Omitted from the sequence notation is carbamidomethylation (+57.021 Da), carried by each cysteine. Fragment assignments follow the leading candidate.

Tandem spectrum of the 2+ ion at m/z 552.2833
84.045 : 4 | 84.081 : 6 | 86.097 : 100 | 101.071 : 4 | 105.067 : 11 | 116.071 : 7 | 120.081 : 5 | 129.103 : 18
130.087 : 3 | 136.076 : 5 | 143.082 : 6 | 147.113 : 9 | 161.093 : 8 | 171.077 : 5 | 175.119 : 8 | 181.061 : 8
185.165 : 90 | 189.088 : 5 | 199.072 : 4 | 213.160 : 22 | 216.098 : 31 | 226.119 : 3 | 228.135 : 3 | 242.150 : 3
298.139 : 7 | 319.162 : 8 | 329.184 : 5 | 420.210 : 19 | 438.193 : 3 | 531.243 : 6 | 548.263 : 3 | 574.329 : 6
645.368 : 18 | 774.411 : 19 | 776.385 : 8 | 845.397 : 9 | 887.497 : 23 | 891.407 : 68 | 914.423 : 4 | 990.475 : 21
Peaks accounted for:
147.113: y1
319.162: y3
420.210: y4
548.263: y5
776.385: y7
891.407: y8
990.475: y9
213.160: b2
129.103: y1-H2O
130.087: y1-NH3
531.243: y5-NH3
185.165: a2
242.150: int(LQ)
84.045: Imm-Q-NH3
84.081: Imm-K-NH3
86.097: Imm-L/I
101.071: Imm-Q
Suggested sequence: IVDS(fo)LQTGDK [probable]
PTMs: formylation on S4
Theoretical neutral mass: 1102.5506 Da
Cleavages seen: 7 of 9
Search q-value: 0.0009
Protein match: Thioredoxin domain-containing protein (SMACR_07435, A0A8S8ZLW2)
Location: 167-176
Taxon: Sordaria macrospora

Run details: The biological material was derived from Sordaria macrospora. The sample: material: mycelium; medium: Sordaria Westergaard's medium with 50 nM biotin and 40 mg/L arginine; time: 4 days growth; treatment: biotin boost 10 µM, 30 min; extract: biotin affinity purification (Strep-Tactin). Digestion of the proteins employed trypsin. The measurements were made on Q Exactive HF. Where isotope peaks gave a fragment's charge, it was converted to its singly charged m/z.